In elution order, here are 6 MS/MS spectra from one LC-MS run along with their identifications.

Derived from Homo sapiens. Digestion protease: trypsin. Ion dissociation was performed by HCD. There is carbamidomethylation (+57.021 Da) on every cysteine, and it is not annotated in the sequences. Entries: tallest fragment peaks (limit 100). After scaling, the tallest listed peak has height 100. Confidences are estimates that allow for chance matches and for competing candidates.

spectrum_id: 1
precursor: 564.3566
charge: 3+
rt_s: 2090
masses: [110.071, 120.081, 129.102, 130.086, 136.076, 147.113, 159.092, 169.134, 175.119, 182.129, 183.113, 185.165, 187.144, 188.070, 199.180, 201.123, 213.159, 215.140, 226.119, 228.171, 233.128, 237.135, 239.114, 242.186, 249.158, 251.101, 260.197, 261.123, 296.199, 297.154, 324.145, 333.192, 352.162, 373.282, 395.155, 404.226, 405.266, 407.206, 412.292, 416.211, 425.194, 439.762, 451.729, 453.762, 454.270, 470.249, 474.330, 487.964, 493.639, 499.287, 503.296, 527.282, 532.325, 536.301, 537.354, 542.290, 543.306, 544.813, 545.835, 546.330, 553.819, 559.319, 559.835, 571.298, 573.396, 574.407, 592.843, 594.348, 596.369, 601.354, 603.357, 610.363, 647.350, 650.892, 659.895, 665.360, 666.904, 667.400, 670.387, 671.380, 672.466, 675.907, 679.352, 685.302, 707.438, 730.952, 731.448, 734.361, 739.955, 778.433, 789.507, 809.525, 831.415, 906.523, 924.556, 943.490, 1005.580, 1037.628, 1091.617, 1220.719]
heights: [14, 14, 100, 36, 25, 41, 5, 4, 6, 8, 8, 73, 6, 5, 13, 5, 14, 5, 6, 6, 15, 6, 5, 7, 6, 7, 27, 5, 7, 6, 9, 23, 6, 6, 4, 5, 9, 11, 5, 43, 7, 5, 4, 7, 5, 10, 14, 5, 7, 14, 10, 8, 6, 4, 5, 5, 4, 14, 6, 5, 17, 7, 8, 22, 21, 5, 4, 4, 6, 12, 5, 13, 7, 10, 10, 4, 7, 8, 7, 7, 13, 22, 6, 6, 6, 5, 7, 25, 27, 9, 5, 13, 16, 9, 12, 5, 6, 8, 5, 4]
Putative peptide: IVKANKLDHVVTIIK - confident, 99%
Labelled peaks:
- H immonium, 110.071
- y1-H2O+, 129.102
- y1-NH3+, 130.086
- y1+, 147.113
- a2+, 185.165
- y3++, 187.144
- b2+, 213.159
- y2-H2O+, 242.186
- y2+, 260.197
- internal DHV, 352.162
- y3+, 373.282
- y7++, 405.266
- b4+, 412.292
- y8-NH3++, 454.270
- y4+, 474.330
- y13+++, 493.639
- b10++, 559.835
- y5+, 573.396
- b12-H2O++, 650.892
- b12++, 659.895
- y12-H2O++, 666.904
- y12-NH3++, 667.400
- y6+, 672.466
- y12++, 675.907
- b13-H2O++, 707.438
- y13-H2O++, 730.952
- y13-NH3++, 731.448
- y13++, 739.955
- y7+, 809.525
- y8+, 924.556
- y9+, 1037.628

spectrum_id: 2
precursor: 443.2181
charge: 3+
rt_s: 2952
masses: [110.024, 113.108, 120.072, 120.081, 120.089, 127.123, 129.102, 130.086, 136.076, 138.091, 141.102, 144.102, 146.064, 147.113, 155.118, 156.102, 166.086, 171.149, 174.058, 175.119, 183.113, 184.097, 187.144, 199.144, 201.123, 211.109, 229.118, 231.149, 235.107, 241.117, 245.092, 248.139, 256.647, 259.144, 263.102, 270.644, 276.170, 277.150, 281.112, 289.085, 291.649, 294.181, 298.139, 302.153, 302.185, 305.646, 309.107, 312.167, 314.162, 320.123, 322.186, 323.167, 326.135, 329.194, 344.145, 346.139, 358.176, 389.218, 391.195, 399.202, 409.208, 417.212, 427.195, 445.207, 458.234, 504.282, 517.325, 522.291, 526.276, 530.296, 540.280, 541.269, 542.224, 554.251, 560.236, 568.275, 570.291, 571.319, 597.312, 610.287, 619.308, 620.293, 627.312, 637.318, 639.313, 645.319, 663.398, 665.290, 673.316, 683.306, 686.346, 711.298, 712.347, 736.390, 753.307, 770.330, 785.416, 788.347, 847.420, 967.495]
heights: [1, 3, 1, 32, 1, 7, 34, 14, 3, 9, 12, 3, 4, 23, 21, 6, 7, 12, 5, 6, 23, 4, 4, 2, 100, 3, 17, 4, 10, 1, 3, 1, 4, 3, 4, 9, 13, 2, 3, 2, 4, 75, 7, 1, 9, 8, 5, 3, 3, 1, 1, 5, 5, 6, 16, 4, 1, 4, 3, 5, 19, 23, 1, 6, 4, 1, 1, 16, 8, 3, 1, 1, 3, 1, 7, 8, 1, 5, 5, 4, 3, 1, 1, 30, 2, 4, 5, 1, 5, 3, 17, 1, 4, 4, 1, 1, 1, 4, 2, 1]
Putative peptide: DLDFTVDLDFK - confident, 99%
Labelled peaks:
- F immonium, 120.081
- y1-H2O+, 129.102
- y1-NH3+, 130.086
- y1+, 147.113
- a2+, 201.123
- b2-H2O+, 211.109
- b2+, 229.118
- internal DF-CO, 235.107
- internal DF, 263.102
- y2-H2O+, 276.170
- y2+, 294.181
- b3-H2O+, 326.135
- b3+, 344.145
- y3-H2O+, 391.195
- y3+, 409.208
- y4-H2O+, 504.282
- y4+, 522.291
- y5-H2O+, 619.308
- y5-NH3+, 620.293
- y5+, 637.318
- b6-H2O+, 673.316
- y6+, 736.390
- b7-H2O+, 788.347

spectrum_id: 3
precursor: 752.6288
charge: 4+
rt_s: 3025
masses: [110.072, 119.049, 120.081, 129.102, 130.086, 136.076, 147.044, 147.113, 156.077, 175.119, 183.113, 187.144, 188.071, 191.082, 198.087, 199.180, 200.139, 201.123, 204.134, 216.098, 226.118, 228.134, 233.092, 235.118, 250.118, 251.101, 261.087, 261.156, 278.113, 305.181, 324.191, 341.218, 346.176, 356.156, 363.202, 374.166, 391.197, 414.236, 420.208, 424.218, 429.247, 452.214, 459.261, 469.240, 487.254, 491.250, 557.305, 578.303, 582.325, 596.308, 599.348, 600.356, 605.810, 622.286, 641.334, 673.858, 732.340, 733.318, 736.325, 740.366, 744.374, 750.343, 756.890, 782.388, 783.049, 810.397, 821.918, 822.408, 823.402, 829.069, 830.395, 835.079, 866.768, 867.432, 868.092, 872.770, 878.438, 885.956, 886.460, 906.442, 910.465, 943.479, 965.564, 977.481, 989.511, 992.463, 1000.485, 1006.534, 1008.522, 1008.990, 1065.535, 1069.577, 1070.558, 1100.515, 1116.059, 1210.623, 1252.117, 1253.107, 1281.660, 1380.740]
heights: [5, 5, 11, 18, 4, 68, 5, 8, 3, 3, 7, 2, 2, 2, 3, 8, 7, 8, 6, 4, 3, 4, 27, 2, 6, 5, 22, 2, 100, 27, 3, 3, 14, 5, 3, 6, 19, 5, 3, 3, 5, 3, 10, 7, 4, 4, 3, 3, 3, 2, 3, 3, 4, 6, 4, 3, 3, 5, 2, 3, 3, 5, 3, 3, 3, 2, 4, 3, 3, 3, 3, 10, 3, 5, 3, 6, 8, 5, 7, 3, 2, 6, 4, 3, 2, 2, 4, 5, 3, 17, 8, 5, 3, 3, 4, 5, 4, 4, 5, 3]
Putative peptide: YNILGTNTIMDKMMVAGFKKQMADTGK picked at isotope +1 - probable, 90%
Labelled peaks:
- F immonium, 120.081
- y1-H2O+, 129.102
- y1-NH3+, 130.086
- Y immonium, 136.076
- y1+, 147.113
- internal TN-H2O, 198.087
- internal NI-CO, 200.139
- y2+, 204.134
- internal TN, 216.098
- internal NI, 228.134
- a2+, 250.118
- b2-NH3+, 261.087
- b2+, 278.113
- y3+, 305.181
- internal NIL, 341.218
- a3+, 363.202
- b3-NH3+, 374.166
- b3+, 391.197
- y4+, 420.208
- b4-NH3+, 487.254
- y5+, 491.250
- y11++, 605.810
- y6+, 622.286
- y12++, 641.334
- y7-H2O+, 732.340
- y7-NH3+, 733.318
- y20+++, 744.374
- y7+, 750.343
- y21+++, 782.388
- y23+++, 835.079
- y24+++, 872.770
- y8+, 878.438
- y16++, 885.956
- y16++ isotope, 886.460
- y25+++, 910.465
- y9-NH3+, 989.511
- b18-NH3++, 992.463
- y18-NH3++, 1000.485
- y9+, 1006.534
- y18++, 1008.990
- y19++, 1065.535
- y20++, 1116.059
- y11+, 1210.623
- y23++, 1252.117
- y12+, 1281.660
- y13+, 1380.740

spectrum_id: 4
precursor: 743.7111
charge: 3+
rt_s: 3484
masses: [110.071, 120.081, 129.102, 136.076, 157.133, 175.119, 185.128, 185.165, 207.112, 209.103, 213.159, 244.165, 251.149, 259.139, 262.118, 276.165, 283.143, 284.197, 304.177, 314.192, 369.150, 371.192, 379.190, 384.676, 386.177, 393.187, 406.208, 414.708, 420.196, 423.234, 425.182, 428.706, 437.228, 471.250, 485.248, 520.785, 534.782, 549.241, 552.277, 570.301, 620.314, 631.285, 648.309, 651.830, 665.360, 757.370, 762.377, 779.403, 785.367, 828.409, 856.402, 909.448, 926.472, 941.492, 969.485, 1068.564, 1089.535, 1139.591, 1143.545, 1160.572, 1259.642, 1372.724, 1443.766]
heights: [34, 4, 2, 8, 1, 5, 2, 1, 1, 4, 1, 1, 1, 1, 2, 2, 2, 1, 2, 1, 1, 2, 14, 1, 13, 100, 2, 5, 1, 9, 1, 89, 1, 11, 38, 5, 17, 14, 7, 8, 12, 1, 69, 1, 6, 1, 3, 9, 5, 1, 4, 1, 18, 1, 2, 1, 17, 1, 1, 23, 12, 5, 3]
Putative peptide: RNDYVHALVAYFNIEFTR picked at isotope +1 - probable, 90%
Labelled peaks:
- H immonium, 110.071
- F immonium, 120.081
- Y immonium, 136.076
- internal AL-CO, 157.133
- y1+, 175.119
- internal AL, 185.128
- internal LV-CO, 185.165
- internal HA, 209.103
- internal LV, 213.159
- y2-NH3+, 259.139
- internal FN, 262.118
- y2+, 276.165
- internal ALV, 284.197
- b3-NH3+, 369.150
- b6-NH3++, 384.676
- b3+, 386.177
- b6++, 393.187
- y3-NH3+, 406.208
- b7-NH3++, 420.196
- y3+, 423.234
- internal YFN, 425.182
- b7++, 428.706
- b8++, 485.248
- b9++, 534.782
- b4+, 549.241
- y4+, 552.277
- b10++, 570.301
- a5+, 620.314
- b5-NH3+, 631.285
- b5+, 648.309
- b11++, 651.830
- y5+, 665.360
- a6+, 757.370
- y6-NH3+, 762.377
- y6+, 779.403
- b6+, 785.367
- a7+, 828.409
- b7+, 856.402
- y7-NH3+, 909.448
- y7+, 926.472
- a8+, 941.492
- b8+, 969.485
- b9+, 1068.564
- y8+, 1089.535
- b10+, 1139.591
- y9-NH3+, 1143.545
- y9+, 1160.572
- y10+, 1259.642
- y11+, 1372.724
- y12+, 1443.766

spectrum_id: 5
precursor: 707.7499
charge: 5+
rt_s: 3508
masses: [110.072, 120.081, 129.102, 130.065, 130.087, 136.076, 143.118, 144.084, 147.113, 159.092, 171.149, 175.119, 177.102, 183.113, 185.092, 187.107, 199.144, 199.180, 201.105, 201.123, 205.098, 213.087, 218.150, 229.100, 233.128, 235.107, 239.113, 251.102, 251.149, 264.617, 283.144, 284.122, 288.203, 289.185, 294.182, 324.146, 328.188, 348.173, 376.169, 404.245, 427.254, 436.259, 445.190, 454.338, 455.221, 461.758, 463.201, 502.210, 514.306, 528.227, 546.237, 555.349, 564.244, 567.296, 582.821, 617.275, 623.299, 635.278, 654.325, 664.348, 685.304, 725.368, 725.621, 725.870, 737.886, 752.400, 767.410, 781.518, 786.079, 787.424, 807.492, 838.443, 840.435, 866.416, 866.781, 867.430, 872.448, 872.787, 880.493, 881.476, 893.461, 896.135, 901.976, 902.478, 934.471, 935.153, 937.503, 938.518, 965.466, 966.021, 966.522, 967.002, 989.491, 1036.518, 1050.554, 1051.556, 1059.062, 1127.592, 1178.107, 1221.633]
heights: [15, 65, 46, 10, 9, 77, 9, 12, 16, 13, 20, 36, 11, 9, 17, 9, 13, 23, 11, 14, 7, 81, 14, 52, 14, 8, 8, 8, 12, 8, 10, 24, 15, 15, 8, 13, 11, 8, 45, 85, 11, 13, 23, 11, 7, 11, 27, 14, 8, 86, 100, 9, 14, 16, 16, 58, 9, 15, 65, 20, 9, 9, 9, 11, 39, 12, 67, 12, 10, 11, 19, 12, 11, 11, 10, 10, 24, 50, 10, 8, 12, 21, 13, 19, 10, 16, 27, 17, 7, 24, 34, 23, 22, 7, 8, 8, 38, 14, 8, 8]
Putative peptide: [Acetyl]-MGFSTAPDAPYTHWKQTVFYLEDYLTVRR - confident, 99%
Labelled peaks:
- H immonium, 110.072
- F immonium, 120.081
- Y immonium, 136.076
- W immonium, 159.092
- y1+, 175.119
- internal APD, 284.122
- y6++, 404.245
- y7++, 461.758
- y4-NH3+, 514.306
- y9++, 582.821
- y10++, 664.348
- internal PYTHW, 685.304
- y11++, 737.886
- y12++, 787.424
- y20+++, 872.448
- y20+++ isotope, 872.787
- y14-NH3++, 893.461
- y21+++, 896.135
- y14++, 901.976
- y14++ isotope, 902.478
- y22+++, 934.471
- y15++, 966.021
- y15++ isotope, 966.522
- y16-NH3++, 1050.554
- y8+, 1051.556
- y16++, 1059.062
- y17++, 1127.592
- y18++, 1178.107

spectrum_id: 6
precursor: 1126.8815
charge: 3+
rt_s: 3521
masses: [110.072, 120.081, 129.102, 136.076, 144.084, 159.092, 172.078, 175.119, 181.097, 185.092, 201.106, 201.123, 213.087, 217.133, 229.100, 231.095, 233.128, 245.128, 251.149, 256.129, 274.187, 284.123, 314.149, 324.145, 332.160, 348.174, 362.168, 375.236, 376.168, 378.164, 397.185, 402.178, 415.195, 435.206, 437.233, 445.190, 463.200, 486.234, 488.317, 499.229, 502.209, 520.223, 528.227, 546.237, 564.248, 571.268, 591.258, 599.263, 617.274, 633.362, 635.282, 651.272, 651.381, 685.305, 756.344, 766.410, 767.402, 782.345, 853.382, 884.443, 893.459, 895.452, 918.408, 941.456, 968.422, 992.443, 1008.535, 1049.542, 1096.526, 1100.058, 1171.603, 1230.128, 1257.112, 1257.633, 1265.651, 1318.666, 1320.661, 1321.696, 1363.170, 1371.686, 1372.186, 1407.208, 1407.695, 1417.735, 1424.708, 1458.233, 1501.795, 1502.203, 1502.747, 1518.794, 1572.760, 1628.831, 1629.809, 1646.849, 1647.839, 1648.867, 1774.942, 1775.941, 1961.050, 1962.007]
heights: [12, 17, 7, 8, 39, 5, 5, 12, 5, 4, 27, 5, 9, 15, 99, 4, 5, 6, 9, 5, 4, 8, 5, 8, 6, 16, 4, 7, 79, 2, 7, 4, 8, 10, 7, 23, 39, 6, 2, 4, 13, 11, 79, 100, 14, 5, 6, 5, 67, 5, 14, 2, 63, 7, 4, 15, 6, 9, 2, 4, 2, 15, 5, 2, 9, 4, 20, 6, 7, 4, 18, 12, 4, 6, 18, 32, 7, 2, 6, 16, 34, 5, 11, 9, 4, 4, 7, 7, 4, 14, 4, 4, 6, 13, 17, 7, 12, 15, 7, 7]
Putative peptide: [Acetyl]-MGFSTAPDAPYTHWKQTVFYLEDYLTVR - probable, 90%
Labelled peaks:
- H immonium, 110.072
- F immonium, 120.081
- Y immonium, 136.076
- W immonium, 159.092
- y1+, 175.119
- y2+, 274.187
- internal APD, 284.123
- internal APY, 332.160
- internal PYT, 362.168
- y3+, 375.236
- internal YTH, 402.178
- y4+, 488.317
- internal PYTH, 499.229
- y5+, 651.381
- internal PYTHW, 685.305
- y6+, 766.410
- y7+, 895.452
- y8+, 1008.535
- y16++, 1049.542
- y17++, 1100.058
- y9+, 1171.603
- y19++, 1230.128
- y20++, 1265.651
- y10+, 1318.666
- y22-NH3++, 1363.170
- y22++, 1371.686
- y22++ isotope, 1372.186
- y23++, 1407.208
- y11+, 1417.735
- y12+, 1518.794
- y13-H2O+, 1628.831
- y13-NH3+, 1629.809
- y13+, 1646.849
- y13+ isotope, 1647.839
- y14+, 1774.942
- y14+ isotope, 1775.941